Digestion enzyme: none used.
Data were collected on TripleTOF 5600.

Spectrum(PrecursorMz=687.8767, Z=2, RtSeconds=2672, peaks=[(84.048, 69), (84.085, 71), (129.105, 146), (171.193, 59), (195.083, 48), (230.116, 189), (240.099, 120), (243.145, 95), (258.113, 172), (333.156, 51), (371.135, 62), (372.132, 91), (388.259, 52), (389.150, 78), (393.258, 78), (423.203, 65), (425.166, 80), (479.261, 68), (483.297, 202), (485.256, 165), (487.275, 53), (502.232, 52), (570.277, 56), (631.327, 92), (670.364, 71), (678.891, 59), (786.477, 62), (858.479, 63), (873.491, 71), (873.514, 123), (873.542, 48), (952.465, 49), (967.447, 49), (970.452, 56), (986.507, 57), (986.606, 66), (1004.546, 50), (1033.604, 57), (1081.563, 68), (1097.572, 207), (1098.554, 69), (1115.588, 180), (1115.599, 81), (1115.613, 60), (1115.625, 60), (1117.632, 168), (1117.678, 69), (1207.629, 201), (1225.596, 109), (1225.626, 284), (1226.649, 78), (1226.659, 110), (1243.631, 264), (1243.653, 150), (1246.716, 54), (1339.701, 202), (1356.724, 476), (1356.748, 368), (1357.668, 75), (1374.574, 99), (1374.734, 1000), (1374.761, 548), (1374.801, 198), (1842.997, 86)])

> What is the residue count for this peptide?
Number of residues: 11.

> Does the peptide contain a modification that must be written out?
No reportable modification.

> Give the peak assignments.
230.116 (a2); 240.099 (b2-H2O); 258.113 (b2); 371.135 (b3-H2O); 388.259 (y3); 389.150 (b3); 502.232 (b4); 786.477 (y6); 873.514 (y7); 970.452 (b8-NH3); 986.606 (y8); 1097.572 (b9-H2O); 1098.554 (b9-NH3); 1115.588 (b9); 1117.632 (y9); 1225.626 (b10-H2O); 1243.653 (b10); 1374.734 (parent)

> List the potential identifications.
- QEMLSRIEKQL, probability 99%

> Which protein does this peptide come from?
DNA replication licensing factor MCM5 (MCM5, P33992), residues 669 to 679.

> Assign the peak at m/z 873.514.
That's y7 at m/z 873.514, in other words the last 7 residues (SRIEKQL), charge 1+.

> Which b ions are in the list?
b2, b3, b4, b9 and b10.

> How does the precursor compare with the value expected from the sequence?
Expected m/z 687.8741; deviation +3.8 ppm.